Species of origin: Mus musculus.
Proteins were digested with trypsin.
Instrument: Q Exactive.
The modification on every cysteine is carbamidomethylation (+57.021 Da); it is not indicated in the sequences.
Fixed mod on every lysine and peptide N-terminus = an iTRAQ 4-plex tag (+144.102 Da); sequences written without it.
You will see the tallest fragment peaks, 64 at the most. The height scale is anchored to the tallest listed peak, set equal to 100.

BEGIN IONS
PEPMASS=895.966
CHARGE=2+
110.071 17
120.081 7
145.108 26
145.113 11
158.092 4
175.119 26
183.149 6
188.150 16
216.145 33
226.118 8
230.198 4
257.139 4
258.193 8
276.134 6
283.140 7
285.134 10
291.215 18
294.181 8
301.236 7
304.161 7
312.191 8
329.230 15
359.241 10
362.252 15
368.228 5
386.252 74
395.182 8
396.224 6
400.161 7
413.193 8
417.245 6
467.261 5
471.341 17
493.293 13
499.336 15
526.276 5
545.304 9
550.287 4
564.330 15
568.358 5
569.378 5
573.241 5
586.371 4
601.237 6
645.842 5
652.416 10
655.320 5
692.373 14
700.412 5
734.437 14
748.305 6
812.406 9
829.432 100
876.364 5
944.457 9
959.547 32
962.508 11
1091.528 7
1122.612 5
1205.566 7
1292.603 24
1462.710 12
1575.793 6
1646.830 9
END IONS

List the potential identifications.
{"ALGISNFN[Deamidated]HFQIER": "99%"}

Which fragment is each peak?
175.119 y1; 304.161 y2; 417.245 y3; 545.304 y4; 692.373 y5; 829.432 y6; 944.457 y7; 1091.528 y8; 1205.566 y9; 1292.603 y10; 1462.710 y12; 1575.793 y13; 216.145 b1; 329.230 b2; 386.252 b3; 499.336 b4; 586.371 b5; 700.412 b6; 962.508 b8; 550.287 b9 2+; 158.092 y1-NH3; 812.406 y6-NH3; 568.358 b5-H2O; 188.150 a1; 301.236 a2; 471.341 a4; 257.139 internal HF-CO; 276.134 internal FQ; 285.134 internal HF; 400.161 internal FN[Deamidated]H; 413.193 internal HFQ; 526.276 internal HFQI; 110.071 Imm-H; 120.081 Imm-F; 145.108 cleaved tag